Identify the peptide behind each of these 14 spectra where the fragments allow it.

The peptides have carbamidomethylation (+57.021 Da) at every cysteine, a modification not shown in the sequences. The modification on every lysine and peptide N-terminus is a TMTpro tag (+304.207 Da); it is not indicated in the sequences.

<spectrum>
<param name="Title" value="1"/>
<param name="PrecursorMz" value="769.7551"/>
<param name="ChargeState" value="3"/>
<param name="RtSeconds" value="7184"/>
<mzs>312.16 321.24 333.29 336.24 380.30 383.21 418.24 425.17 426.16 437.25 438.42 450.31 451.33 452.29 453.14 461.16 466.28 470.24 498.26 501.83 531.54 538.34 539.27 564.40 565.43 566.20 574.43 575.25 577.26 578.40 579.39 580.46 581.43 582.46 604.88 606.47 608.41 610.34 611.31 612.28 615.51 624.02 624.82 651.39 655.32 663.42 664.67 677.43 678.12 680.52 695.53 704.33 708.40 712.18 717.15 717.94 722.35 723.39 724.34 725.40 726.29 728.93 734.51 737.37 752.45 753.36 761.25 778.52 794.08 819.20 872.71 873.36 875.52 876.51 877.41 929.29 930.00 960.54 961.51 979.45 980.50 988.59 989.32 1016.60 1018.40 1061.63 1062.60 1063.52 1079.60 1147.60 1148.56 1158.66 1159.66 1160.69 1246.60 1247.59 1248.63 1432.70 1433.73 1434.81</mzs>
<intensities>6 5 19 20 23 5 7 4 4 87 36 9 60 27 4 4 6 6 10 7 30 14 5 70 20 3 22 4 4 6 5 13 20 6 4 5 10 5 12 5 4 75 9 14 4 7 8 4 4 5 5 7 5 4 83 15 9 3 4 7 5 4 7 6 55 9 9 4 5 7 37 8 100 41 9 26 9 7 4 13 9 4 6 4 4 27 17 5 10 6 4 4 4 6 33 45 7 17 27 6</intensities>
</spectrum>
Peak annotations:
mz,ion
451.33,y1 +K
564.40,y2 +I
663.42,y3 +V
778.52,y4 +D
875.52,y5 +P
1061.63,y6 +W
531.54,y6^2
1160.69,y7 +V
418.24,b1 +L
578.40,b2 +C
722.35,b4 +GS
979.45,b6 +PC
1147.60,b8 +PA
574.43,b8^2
1246.60,b9 +V
624.02,b9^2
1432.70,b10 +W
717.15,b10^2
872.71,b13^2 +PDV
929.29,b14^2 +I
704.33,b4-H2O
565.43,y2 iso1
723.39,b4 iso1
876.51,y5 iso1
980.50,b6 iso1
1062.60,y6 iso1
1148.56,b8 iso1
What it could be: {"LCGSPCPAVWPDVIK": "moderate", "ICGSPCPAVWPDVIK": "very low"}
Leucine and isoleucine cannot be told apart here.

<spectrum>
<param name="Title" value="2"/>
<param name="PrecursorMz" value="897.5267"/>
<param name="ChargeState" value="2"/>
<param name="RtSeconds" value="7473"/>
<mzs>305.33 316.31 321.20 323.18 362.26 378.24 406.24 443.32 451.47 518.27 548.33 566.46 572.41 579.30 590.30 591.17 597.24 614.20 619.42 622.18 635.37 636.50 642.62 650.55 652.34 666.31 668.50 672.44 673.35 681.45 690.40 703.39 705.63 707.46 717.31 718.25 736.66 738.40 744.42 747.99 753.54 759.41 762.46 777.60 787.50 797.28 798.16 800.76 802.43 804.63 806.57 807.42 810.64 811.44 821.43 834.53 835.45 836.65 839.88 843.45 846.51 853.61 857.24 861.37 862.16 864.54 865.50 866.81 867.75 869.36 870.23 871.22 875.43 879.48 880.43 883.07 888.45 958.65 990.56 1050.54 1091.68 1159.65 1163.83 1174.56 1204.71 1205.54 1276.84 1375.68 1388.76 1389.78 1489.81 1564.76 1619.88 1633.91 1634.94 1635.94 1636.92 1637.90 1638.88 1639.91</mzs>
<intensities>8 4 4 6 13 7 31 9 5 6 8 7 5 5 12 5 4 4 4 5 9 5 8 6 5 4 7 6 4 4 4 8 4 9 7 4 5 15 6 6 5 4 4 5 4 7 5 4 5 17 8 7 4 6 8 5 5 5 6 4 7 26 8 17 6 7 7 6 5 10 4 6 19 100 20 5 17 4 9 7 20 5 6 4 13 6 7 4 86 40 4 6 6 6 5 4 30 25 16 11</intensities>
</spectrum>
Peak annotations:
mz,ion
518.27,y5
744.42,y7 +LL
990.56,y9 +VF
1091.68,y10 +T
1204.71,y11 +L
1388.76,y13 +PS
406.24,b1 +T
590.30,b3 +PS
703.39,b4 +L
804.63,b5 +T
1050.54,b7 +VF
1163.83,b8 +L
1276.84,b9 +L
1619.88,b13
443.32,y4-H2O
572.41,b3-H2O
378.24,a1
875.43,a6
888.45,p-H2O^2
591.17,b3 iso1
1205.54,y11 iso1
1389.78,y13 iso1
What it could be: {"TPSLTVFLLGQSAR": "very high"}

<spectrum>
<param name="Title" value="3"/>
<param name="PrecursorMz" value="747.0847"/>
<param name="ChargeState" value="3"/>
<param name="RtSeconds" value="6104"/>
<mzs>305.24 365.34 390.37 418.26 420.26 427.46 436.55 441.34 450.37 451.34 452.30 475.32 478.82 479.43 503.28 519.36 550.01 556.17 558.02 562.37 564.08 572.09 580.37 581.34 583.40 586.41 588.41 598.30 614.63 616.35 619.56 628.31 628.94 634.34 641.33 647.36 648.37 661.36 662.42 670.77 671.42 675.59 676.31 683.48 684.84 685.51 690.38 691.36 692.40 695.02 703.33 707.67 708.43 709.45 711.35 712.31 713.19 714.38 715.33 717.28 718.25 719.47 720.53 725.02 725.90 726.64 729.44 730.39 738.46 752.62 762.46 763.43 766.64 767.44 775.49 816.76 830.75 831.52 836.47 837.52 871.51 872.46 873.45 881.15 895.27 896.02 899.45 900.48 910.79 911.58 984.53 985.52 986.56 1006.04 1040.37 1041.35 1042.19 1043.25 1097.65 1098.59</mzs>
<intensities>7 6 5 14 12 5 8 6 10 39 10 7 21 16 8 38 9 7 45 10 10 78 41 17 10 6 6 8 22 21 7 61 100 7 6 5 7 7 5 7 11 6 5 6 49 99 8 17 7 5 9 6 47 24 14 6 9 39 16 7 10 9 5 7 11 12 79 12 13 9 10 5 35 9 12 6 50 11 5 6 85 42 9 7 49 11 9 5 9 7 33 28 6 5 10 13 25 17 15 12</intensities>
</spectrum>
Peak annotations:
mz,ion
451.34,y1 +K
580.37,y2 +E
708.43,y3 +Q
871.51,y4 +Y
984.53,y5 +L
1097.65,y6 +L
910.79,y12^2
420.26,b1 +D
661.36,b3 +LQ
762.46,b4 +T
899.45,b5 +H
450.37,b5^2
478.82,b6^2 +G
572.09,b7^2 +W
628.31,b8^2 +L
684.84,b9^2 +L
766.64,b10^2 +Y
830.75,b11^2 +Q
895.27,b12^2 +E
562.37,y2-H2O
690.38,y3-H2O
691.36,y3-NH3
452.30,y1 iso1
581.34,y2 iso1
692.40,y3-NH3 iso1
709.45,y3 iso1
763.43,b4 iso1
872.46,y4 iso1
900.48,b5 iso1
1098.59,y6 iso1
What it could be: {"DLQTHGWLLYQEK": "very high"}

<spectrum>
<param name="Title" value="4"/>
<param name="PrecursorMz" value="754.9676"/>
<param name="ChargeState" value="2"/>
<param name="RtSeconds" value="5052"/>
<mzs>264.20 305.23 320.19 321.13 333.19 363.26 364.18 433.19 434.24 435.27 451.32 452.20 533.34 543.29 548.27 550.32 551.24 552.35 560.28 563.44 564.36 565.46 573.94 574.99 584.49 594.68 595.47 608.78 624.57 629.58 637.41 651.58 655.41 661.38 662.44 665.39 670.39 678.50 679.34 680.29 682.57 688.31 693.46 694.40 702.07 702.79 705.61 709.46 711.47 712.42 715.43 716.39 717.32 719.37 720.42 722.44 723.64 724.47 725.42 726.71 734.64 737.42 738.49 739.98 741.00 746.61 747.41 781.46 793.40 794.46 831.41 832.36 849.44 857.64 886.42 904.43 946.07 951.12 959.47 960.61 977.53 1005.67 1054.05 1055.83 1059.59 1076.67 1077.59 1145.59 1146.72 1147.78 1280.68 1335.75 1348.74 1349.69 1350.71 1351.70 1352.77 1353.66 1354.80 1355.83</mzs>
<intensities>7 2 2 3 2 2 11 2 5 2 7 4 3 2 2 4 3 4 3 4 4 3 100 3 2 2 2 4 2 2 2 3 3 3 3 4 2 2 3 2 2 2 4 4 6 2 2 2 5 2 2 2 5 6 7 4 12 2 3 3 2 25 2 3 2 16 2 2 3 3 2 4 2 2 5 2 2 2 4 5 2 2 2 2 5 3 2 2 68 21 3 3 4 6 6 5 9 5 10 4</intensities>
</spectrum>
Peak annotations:
mz,ion
451.32,y1 +K
550.32,y2 +V
678.50,y3 +Q
What it could be: {"EVQGLQVK": "high"}

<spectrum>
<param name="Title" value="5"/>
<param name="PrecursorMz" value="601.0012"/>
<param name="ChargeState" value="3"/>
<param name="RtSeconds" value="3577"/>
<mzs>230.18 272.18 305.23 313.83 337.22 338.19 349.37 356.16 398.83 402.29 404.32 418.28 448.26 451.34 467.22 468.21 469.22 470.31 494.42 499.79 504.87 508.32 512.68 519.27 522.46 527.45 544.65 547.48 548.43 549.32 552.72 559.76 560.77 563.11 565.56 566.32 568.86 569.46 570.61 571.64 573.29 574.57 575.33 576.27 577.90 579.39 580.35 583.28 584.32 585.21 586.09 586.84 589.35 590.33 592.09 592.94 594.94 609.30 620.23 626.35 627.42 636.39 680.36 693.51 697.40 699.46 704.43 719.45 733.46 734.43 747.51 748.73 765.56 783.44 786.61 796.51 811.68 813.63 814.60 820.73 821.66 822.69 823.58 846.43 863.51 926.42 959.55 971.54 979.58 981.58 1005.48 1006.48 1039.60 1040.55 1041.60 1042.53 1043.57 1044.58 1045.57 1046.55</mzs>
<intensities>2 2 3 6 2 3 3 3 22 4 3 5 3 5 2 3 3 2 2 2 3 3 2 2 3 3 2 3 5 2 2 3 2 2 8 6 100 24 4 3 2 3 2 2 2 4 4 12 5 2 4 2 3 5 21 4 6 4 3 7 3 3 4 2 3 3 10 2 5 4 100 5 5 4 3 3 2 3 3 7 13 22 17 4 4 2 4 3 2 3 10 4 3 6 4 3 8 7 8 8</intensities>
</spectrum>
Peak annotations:
mz,ion
272.18,y2 +PR
626.35,y5 +PTR
697.40,y6 +A
796.51,y7 +V
398.83,y7^2
404.32,b1 +V
590.33,b3 +GE
704.43,b4 +N
1005.48,b7 +VSD
627.42,y5 iso1
1006.48,b7 iso1
What it could be: {"VGENVSDVAPTRPR": "high"}

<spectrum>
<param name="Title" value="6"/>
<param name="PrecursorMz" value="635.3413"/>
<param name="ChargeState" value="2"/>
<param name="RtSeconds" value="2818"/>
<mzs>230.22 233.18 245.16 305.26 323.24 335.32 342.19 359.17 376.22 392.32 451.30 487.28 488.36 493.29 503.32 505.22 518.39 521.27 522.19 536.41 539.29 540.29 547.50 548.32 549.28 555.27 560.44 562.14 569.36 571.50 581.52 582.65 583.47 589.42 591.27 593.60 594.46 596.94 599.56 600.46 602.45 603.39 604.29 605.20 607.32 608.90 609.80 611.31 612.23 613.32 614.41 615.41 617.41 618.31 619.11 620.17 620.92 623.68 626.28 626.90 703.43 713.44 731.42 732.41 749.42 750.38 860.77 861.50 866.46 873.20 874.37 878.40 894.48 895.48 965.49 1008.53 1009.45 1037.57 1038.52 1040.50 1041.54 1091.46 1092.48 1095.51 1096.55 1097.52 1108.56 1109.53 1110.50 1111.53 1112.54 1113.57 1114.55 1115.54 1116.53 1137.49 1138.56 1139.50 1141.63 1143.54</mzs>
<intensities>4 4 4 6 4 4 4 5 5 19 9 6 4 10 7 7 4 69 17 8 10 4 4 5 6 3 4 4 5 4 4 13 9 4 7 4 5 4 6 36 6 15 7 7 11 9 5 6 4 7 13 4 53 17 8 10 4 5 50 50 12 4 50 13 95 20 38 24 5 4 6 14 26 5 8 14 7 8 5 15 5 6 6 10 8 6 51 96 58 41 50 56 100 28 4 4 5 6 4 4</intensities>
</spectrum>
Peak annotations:
mz,ion
376.22,y3 +NSR
539.29,y4 +Y
749.42,y6 +PI
878.40,y7 +E
392.32,b1 +S
521.27,b2 +E
618.31,b3 +P
731.42,b4 +I
894.48,b5 +Y
1008.53,b6 +N
1095.51,b7 +S
245.16,y2-NH3
359.17,y3-NH3
861.50,y7-NH3
503.32,b2-H2O
713.44,b4-H2O
493.29,a2
703.43,a4
866.46,a5
626.28,p-H2O^2
540.29,y4 iso1
619.11,b3 iso1
750.38,y6 iso1
895.48,b5 iso1
1009.45,b6 iso1
1096.55,b7 iso1
What it could be: {"SEPIYNSR": "very high"}

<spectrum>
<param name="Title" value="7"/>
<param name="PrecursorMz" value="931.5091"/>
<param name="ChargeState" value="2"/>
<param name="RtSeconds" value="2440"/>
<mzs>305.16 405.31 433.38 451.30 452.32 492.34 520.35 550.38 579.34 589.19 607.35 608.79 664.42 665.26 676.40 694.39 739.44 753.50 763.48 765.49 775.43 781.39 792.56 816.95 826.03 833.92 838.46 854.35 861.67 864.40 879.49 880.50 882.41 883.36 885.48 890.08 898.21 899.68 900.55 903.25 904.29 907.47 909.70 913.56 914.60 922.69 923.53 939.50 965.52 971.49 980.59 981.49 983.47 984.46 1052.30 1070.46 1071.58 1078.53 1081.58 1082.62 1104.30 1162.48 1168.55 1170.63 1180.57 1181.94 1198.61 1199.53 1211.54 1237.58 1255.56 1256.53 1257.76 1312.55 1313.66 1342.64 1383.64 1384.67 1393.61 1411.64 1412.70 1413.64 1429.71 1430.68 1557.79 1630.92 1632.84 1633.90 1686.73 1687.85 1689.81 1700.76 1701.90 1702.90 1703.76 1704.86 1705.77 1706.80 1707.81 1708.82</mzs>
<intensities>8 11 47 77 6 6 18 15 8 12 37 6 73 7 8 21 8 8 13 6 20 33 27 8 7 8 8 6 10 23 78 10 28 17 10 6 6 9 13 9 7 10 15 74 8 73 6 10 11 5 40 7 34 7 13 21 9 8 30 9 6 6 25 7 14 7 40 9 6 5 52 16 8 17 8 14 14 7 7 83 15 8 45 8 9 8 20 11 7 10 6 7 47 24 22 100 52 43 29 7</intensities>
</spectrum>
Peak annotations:
mz,ion
451.30,y1 +K
550.38,y2 +V
664.42,y4 +GG
792.56,y5 +Q
879.49,y6 +S
980.59,y7 +T
1081.58,y8 +T
1168.55,y9 +S
1342.64,y11 +SS
1429.71,y12 +S
520.35,b2 +QS
694.39,b4 +SS
781.39,b5 +S
882.41,b6 +T
983.47,b7 +T
1070.46,b8 +S
1198.61,b9 +Q
1312.55,b11 +GG
1411.64,b12 +V
775.43,y5-NH3
676.40,b4-H2O
763.48,b5-H2O
864.40,b6-H2O
965.52,b7-H2O
1180.57,b9-H2O
1393.61,b12-H2O
405.31,a1
492.34,a2
579.34,a3
753.50,a5
854.35,a6
1170.63,a9
1383.64,a12
433.38,b1 or y1-H2O
607.35,y3 or b3
1255.56,y10 or b10
922.69,p-H2O^2
452.32,y1 iso1
665.26,y4 iso1
880.50,y6 iso1
883.36,b6 iso1
981.49,y7 iso1
984.46,b7 iso1
1071.58,b8 iso1
1082.62,y8 iso1
1199.53,b9 iso1
1313.66,b11 iso1
1430.68,y12 iso1
What it could be: {"QSSSSTTSQGGVK": "very high"}

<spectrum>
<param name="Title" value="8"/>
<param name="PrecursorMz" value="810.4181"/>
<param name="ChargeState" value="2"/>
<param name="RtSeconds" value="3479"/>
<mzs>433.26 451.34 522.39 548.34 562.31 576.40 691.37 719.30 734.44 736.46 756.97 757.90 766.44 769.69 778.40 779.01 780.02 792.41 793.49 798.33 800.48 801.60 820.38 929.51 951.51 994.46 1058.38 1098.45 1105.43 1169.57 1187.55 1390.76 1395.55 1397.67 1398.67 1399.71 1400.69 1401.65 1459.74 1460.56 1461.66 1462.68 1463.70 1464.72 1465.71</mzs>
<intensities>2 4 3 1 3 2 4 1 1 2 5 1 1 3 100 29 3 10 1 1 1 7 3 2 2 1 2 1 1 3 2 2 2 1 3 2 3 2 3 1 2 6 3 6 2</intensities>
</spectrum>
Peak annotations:
mz,ion
451.34,y1 +K
522.39,y2 +A
1187.55,y7
433.26,b1 +Q
562.31,b2 +E
691.37,b3 +E
820.38,b4 +E
1098.45,b6 +MM[Oxidation]
792.41,a4
801.60,p-H2O^2
What it could be: {"QEEEMM[Oxidation]AK": "moderate", "QEEEM[Oxidation]MAK": "very low"}
The fragments leave the site open.

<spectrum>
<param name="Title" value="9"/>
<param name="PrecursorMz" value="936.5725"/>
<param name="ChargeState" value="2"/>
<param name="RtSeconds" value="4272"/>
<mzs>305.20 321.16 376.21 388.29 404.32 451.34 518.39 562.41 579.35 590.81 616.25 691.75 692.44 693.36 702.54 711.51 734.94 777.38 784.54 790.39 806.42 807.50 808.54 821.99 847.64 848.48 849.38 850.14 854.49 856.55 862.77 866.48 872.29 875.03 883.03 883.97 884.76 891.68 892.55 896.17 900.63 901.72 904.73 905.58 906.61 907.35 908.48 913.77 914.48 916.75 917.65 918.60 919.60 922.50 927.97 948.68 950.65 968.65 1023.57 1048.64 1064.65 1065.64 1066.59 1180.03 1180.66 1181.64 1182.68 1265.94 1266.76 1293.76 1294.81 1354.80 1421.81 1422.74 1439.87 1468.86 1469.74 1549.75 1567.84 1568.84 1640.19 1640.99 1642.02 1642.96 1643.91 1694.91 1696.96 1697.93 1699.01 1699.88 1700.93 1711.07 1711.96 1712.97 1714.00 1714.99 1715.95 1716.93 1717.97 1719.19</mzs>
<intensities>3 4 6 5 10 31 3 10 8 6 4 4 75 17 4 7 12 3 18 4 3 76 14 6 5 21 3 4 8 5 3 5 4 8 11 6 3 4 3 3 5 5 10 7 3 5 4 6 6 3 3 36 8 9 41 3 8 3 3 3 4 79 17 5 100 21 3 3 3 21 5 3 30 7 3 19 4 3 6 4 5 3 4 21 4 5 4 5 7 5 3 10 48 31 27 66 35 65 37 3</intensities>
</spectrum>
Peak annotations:
mz,ion
451.34,y1 +K
579.35,y2 +Q
692.44,y3 +I
807.50,y4 +D
922.50,y5 +D
1354.80,y6 +K
1468.86,y7 +N
734.94,y7^2
404.32,b1 +V
518.39,b2 +N
950.65,b3 +K
1065.64,b4 +D
1180.66,b5 +D
1293.76,b6 +I
1421.81,b7 +Q
562.41,y2-NH3
790.39,y4-NH3
1048.64,b4-NH3
376.21,a1
927.97,p-H2O^2
693.36,y3 iso1
808.54,y4 iso1
1066.59,b4 iso1
1181.64,b5 iso1
1294.81,b6 iso1
1422.74,b7 iso1
1469.74,y7 iso1
What it could be: {"VNKDDIQK": "very high"}

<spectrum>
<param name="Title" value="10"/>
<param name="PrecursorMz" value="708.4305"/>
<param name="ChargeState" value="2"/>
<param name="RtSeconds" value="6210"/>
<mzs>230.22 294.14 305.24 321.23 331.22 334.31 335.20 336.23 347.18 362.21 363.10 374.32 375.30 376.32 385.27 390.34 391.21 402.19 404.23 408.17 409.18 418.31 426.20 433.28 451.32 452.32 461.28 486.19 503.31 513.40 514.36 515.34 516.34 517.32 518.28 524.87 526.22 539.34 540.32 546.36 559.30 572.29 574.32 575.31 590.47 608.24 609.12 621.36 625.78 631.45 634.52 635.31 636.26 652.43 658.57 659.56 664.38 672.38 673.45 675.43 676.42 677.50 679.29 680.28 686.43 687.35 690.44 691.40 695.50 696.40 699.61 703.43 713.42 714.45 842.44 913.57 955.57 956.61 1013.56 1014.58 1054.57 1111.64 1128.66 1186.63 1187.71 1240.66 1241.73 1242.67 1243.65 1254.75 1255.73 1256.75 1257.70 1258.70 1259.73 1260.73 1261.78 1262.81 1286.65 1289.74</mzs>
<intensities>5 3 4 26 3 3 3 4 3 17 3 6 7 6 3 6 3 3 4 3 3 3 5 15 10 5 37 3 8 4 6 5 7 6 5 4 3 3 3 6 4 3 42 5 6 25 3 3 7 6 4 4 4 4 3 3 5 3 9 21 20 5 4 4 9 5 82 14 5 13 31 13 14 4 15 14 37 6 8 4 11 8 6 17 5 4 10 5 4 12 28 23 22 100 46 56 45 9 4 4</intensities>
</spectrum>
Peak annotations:
mz,ion
402.19,y3 +NLR
503.31,y4 +T
713.42,y6 +PL
842.44,y7 +E
955.57,y8 +L
1054.57,y9 +V
362.21,b1 +G
461.28,b2 +V
574.32,b3 +L
703.43,b4 +E
913.57,b6 +PL
1128.66,b8 +TN
1241.73,b9 +L
385.27,y3-NH3
695.50,y6-H2O
696.40,y6-NH3
686.43,b4-NH3
1111.64,b8-NH3
334.31,a1
433.28,a2
546.36,a3
675.43,a4
699.61,p-H2O^2
363.10,b1 iso1
575.31,b3 iso1
687.35,b4-NH3 iso1
714.45,y6 iso1
956.61,y8 iso1
1242.67,b9 iso1
What it could be: {"GVLEPLTNLR": "very high"}

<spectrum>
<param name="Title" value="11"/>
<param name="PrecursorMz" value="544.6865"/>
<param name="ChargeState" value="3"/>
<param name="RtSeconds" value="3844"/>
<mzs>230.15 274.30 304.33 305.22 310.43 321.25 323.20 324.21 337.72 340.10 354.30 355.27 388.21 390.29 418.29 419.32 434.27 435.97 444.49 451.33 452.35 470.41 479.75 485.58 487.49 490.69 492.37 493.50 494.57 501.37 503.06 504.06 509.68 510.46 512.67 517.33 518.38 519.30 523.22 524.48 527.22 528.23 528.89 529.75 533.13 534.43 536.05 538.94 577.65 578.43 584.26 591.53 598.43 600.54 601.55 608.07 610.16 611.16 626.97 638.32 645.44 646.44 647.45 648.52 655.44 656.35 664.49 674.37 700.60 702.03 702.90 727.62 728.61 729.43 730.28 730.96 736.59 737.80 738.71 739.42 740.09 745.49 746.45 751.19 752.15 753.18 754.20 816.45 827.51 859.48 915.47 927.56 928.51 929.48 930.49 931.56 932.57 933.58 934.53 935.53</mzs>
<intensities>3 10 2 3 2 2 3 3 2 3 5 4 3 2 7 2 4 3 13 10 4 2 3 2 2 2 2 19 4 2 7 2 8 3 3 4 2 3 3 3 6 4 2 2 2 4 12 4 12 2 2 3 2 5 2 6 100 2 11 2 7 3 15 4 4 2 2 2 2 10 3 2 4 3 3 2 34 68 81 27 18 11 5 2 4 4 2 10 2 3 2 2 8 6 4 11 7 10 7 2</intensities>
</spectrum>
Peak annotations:
mz,ion
451.33,y1 +K
647.45,y3 +PV
418.29,b1 +I
517.33,b2 +V
645.44,b3 +Q
493.50,b6^2 +PSR
390.29,a1
419.32,b1 iso1
452.35,y1 iso1
646.44,b3 iso1
648.52,y3 iso1
What it could be: {"IVQPSRPVK": "high"}

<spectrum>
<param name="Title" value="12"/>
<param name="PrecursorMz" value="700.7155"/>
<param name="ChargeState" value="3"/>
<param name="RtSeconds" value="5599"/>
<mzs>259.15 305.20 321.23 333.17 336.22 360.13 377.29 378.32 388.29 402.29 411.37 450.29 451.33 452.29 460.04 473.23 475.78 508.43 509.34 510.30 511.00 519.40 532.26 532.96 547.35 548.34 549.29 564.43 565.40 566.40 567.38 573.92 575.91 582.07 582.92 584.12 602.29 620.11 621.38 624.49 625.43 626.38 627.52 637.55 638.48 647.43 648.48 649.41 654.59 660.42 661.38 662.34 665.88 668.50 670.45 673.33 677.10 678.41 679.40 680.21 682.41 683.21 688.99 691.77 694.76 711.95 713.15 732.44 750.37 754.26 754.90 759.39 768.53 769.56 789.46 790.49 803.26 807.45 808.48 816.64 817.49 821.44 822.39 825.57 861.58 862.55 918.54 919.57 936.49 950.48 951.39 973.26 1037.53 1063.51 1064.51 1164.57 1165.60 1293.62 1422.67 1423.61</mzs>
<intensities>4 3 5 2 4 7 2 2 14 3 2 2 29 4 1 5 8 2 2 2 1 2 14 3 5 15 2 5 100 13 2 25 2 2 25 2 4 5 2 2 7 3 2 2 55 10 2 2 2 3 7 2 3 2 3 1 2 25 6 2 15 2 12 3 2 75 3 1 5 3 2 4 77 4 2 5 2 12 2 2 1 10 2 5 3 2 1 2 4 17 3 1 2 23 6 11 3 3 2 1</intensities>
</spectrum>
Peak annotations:
mz,ion
451.33,y1 +K
565.40,y2 +N
678.41,y3 +I
807.45,y4 +E
936.49,y5 +E
548.34,b2 +EN
649.41,b3 +T
750.37,b4 +T
821.44,b5 +A
950.48,b6 +E
475.78,b6^2
1063.51,b7 +L
532.26,b7^2
1164.57,b8 +T
582.92,b8^2
1293.62,b9 +E
647.43,b9^2
1422.67,b10 +E
711.95,b10^2
768.53,b11^2 +I
547.35,y2-H2O
660.42,y3-H2O
661.38,y3-NH3
789.46,y4-H2O
790.49,y4-NH3
919.57,y5-NH3
573.92,b8-H2O^2
638.48,b9-H2O^2
759.39,b11-H2O^2
452.29,y1 iso1
549.29,b2 iso1
566.40,y2 iso1
662.34,y3-NH3 iso1
679.40,y3 iso1
808.48,y4 iso1
822.39,b5 iso1
951.39,b6 iso1
1064.51,b7 iso1
1165.60,b8 iso1
1423.61,b10 iso1
What it could be: {"ENTTAELTEEINK": "very high"}

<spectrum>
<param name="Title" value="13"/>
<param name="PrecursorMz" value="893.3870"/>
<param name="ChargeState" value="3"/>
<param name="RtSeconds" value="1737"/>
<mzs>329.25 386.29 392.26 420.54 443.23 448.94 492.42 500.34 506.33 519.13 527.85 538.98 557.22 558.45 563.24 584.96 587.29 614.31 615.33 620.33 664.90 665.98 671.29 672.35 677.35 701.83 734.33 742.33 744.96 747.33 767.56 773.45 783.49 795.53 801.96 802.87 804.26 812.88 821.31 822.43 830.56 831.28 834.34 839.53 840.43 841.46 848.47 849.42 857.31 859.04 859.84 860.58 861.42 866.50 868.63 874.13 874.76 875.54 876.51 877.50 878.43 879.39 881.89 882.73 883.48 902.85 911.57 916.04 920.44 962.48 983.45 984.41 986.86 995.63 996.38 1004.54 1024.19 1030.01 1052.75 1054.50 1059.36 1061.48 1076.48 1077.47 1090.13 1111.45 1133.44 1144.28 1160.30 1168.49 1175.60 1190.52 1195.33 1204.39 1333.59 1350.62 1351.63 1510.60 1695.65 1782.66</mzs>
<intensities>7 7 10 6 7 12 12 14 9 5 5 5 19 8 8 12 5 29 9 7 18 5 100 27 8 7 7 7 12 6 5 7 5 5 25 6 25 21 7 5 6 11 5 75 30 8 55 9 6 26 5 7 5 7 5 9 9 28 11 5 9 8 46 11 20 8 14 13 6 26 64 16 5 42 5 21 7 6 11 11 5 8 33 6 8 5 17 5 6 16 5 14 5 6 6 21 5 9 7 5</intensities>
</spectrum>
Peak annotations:
mz,ion
329.25,y3 +GPR
386.29,y4 +G
443.23,y5 +G
500.34,y6 +G
557.22,y7 +G
614.31,y8 +G
671.29,y9 +G
742.33,y10 +A
448.94,y12^2 +GP
983.45,y13 +S
492.42,y13^2
1054.50,y14 +A
527.85,y14^2
1111.45,y15 +G
1168.49,y16 +G
584.96,y16^2
664.90,y17^2 +C
744.96,y18^2 +C
773.45,y19^2 +G
801.96,y20^2 +G
859.04,y21^2 +N
916.04,y22^2 +N
1030.01,y25^2 +GGN
392.26,b1 +S
506.33,b3 +GG
563.24,b4 +G
620.33,b5 +G
677.35,b6 +G
734.33,b7 +G
962.48,b9 +NN
1076.48,b10 +N
1133.44,b11 +G
1190.52,b12 +G
1350.62,b13 +C
1510.60,b14 +C
812.88,b16^2 +GG
1695.65,b17 +A
1782.66,b18 +S
920.44,b19^2 +G
1004.54,b21^2 +PA
1061.48,b23^2 +GG
1090.13,b24^2 +G
1175.60,b27^2 +GGG
878.43,y12-H2O
1333.59,b13-NH3
911.57,b19-H2O^2
995.63,b21-H2O^2
839.53,y11 or b17-H2O^2
848.47,b17^2 or b8
615.33,y8 iso1
672.35,y9 iso1
984.41,y13 iso1
1077.47,b10 iso1
1351.63,b13 iso1
What it could be: {"SGGGGGGNNNGGCCGGASGPAGGGGGGGPR": "very high"}

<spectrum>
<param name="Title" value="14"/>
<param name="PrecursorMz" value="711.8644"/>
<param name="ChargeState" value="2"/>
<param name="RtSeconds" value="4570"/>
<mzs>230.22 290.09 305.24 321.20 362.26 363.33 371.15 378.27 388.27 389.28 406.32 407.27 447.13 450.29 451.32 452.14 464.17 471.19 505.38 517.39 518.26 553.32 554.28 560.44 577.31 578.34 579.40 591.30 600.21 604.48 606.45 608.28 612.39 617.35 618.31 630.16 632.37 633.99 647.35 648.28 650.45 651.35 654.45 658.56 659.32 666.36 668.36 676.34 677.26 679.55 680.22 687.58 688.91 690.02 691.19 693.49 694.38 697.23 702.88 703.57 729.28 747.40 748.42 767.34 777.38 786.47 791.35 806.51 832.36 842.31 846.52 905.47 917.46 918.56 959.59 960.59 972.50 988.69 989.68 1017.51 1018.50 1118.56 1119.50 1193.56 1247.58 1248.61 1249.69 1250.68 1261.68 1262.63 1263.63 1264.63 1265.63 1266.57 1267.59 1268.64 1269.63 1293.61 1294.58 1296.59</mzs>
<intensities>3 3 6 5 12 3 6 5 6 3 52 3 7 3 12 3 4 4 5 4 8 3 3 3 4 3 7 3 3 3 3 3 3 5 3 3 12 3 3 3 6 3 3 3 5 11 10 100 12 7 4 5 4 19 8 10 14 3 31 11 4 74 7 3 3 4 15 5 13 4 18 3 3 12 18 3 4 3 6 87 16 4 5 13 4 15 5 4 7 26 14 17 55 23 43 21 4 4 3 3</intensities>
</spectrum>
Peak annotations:
mz,ion
464.17,y3 +CER
577.31,y4 +I
676.34,y5 +V
791.35,y6 +D
1017.51,y8 +PE
406.32,b1 +T
632.37,b3 +PE
747.40,b4 +D
846.52,b5 +V
959.59,b6 +I
1119.50,b7 +C
1248.61,b8 +E
659.32,y5-NH3
378.27,a1
604.48,a3
702.88,p-H2O^2
407.27,b1 iso1
677.26,y5 iso1
748.42,b4 iso1
960.59,b6 iso1
1018.50,y8 iso1
1249.69,b8 iso1
What it could be: {"TPEDVICER": "very high"}

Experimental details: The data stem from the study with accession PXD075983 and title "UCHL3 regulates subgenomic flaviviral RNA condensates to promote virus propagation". The sample was sourced from Homo sapiens. Digested with trypsin. Note that the data were acquired on Q Exactive HF with CID fragmentation. Expect fragment mass errors of up to 0.5 m/z.